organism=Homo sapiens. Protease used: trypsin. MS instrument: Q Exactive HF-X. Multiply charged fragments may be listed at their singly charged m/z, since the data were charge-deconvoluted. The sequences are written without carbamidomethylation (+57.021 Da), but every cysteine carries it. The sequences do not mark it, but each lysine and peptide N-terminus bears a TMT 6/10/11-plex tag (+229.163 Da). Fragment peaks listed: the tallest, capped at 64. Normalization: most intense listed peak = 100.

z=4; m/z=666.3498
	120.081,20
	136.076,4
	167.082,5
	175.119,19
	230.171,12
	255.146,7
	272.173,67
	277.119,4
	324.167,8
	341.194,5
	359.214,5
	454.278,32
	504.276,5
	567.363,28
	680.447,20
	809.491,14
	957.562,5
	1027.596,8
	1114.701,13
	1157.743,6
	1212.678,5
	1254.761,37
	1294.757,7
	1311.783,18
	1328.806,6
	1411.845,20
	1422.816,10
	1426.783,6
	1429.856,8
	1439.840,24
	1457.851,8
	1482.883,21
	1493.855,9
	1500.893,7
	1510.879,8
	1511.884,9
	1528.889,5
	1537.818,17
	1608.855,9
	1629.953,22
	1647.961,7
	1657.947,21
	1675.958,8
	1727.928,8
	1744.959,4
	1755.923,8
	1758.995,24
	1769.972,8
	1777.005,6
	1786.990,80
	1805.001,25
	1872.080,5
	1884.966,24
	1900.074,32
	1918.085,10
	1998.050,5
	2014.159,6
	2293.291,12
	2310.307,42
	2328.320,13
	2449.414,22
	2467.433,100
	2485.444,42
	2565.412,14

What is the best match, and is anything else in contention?
1) ELEKRAS[+79.9663]GQAFELILS[+79.9663]PR (99%)

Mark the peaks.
[(175.119, "y1+ +R"), (272.173, "y2+ +P"), (359.214, "b1+ +E"), (1114.701, "b5+"), (1537.818, "b9+"), (1608.855, "b10+ +A"), (1755.923, "b11+ +F"), (1884.966, "b12+ +E"), (1998.050, "b13+ +L"), (255.146, "y2-NH3+"), (341.194, "y3-H3PO4+"), (567.363, "y5-H3PO4+"), (324.167, "y5-H2O++"), (680.447, "y6-H3PO4+"), (809.491, "y7-H3PO4+"), (1027.596, "y9-H3PO4+"), (1212.678, "y11-H3PO4+"), (1254.761, "b7-H3PO4+"), (1311.783, "b8-H3PO4+"), (1439.840, "b9-H3PO4+"), (1510.879, "b10-H3PO4+"), (1657.947, "b11-H3PO4+"), (1786.990, "b12-H3PO4+"), (1900.074, "b13-H3PO4+"), (1727.928, "a11+"), (277.119, "FE internal"), (120.081, "immonium F"), (230.171, "cleaved tag"), (1511.884, "b10-H3PO4+ isotope")]

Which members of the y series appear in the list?
y1 and y2.

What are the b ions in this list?
b1, b5, b9, b10, b11, b12 and b13.

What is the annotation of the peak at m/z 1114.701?
m/z 1114.701, ion b5+, the first 5 residues (ELEKR), charge 1+.

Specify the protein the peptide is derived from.
Stathmin (STMN1, P16949), residues 10 to 27.